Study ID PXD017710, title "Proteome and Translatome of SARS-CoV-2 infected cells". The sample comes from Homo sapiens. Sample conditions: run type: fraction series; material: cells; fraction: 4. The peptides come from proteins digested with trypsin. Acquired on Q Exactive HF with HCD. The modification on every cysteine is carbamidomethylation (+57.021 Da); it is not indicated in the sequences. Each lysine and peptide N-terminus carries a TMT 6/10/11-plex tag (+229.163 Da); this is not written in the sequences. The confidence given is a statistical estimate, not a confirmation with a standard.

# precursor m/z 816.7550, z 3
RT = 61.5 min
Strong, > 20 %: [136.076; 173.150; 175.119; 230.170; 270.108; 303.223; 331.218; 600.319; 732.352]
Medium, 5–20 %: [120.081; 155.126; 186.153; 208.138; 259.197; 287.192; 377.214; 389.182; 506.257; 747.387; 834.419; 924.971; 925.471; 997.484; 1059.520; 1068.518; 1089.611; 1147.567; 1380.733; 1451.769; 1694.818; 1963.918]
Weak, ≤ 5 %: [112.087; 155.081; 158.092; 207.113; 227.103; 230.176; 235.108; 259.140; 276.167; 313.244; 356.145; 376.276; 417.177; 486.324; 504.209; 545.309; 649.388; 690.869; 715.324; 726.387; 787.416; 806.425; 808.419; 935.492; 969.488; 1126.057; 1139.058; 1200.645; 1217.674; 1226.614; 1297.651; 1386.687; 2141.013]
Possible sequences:
- TPGDFSYAYQKPEETTR [99%]
Intensity explained: 78% | From protein: Microtubule-associated protein 1B (MAP1B, P46821) | Protein positions: 1864-1880 | Organism: Homo sapiens | Precursor neutral mass: 2447.243 Da | Stretches of unproven order: P2-D4, P12-E13
Marked peaks: 175.119 -> y1 | 276.167 -> y2 | 377.214 -> y3 | 506.257 -> y4 | 732.352 -> y6 | 1089.611 -> y7 | 545.309 -> y7++ | 1217.674 -> y8 | 1380.733 -> y9 | 690.869 -> y9++ | 1451.769 -> y10 | 726.387 -> y10++ | 924.971 -> y13++ | 1059.520 -> y16++ | 331.218 -> b1 | 600.319 -> b4 | 747.387 -> b5 | 834.419 -> b6 | 997.484 -> b7 | 1068.518 -> b8 | 158.092 -> y1-NH3 | 259.140 -> y2-NH3 | 715.324 -> y6-NH3 | 1200.645 -> y8-NH3 | 303.223 -> a1 | 806.425 -> a6 | 969.488 -> a7 | 155.081 -> internal PG | 207.113 -> internal FS-CO | 227.103 -> internal PE | 235.108 -> internal FS | 270.108 -> internal PGD | 356.145 -> internal PEE | 417.177 -> internal PGDF | 486.324 -> internal QK | 504.209 -> internal PGDFS | 649.388 -> internal YQK | 112.087 -> imm(R-NH3) | 120.081 -> imm(F) | 136.076 -> imm(Y) | 230.170 -> cleaved tag | 925.471 -> y13++ 13C